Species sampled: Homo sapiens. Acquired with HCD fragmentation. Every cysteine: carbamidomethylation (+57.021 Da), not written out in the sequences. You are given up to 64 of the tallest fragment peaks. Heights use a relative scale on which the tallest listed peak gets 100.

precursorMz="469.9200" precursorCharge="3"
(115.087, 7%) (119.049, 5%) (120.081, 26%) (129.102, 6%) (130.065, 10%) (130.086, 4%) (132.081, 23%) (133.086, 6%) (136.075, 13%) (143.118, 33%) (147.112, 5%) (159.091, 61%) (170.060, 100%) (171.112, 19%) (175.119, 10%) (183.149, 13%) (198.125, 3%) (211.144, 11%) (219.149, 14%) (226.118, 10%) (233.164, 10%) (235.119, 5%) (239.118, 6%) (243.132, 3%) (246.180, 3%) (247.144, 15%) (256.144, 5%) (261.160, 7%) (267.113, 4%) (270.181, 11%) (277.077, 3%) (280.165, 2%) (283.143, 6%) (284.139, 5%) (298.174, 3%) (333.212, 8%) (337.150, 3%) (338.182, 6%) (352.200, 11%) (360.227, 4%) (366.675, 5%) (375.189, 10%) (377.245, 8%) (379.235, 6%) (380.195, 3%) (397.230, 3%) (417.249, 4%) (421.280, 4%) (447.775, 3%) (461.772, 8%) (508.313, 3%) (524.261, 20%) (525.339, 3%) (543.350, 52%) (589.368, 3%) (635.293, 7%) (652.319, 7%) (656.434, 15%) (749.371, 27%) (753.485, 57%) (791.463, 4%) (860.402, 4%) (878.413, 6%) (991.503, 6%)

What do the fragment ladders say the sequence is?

With a charge of 3+, the precursor at m/z 469.9200 amounts to 1406.738 Da as a neutral molecule.

Beginning at water plus a proton (19.018), read the y ions from the C-terminus:
y1 175.119: +156.101 = R
y2 338.182: +163.063 = Y
y3 524.261: +186.079 = W
y4 652.319: +128.058 = Q
y5 749.371: +97.052 = P
y6 878.413: +129.042 = E
y7 991.503: +113.090 = L/I
Whole peptide (MH+) minus the last y ion: 416.24 = an open gap

For the b series, read from the N-terminus and start from a proton (1.007):
b2 171.112: +170.105 = a gap (could be A + V, or G + L/I, in either order)
b3 270.181: +99.069 = V
b4 417.249: +147.068 = F

These steps get as far as <170.105>VFLEPQWYR, leaving the gaps open. I and L are not distinguished.

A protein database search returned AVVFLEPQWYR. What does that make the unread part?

Gap 170.105 -> AV (170.106)
Calculated mass 1406.735 Da; observed 1406.738 Da.

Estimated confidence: very high
Matched peaks: 120.08 [F immonium]; 136.08 [Y immonium]; 143.12 [a2]; 159.09 [W immonium]; 171.11 [b2]; 175.12 [y1]; 270.18 [b3]; 338.18 [y2]; 360.23 [internal VFL]; 366.68 [y5-NH3++]; 375.19 [y5++]; 380.20 [y8+++]; 417.25 [b4]; 524.26 [y3]; 635.29 [y4-NH3]; 652.32 [y4]; 749.37 [y5]; 860.40 [y6-H2O]; 878.41 [y6]; 991.50 [y7]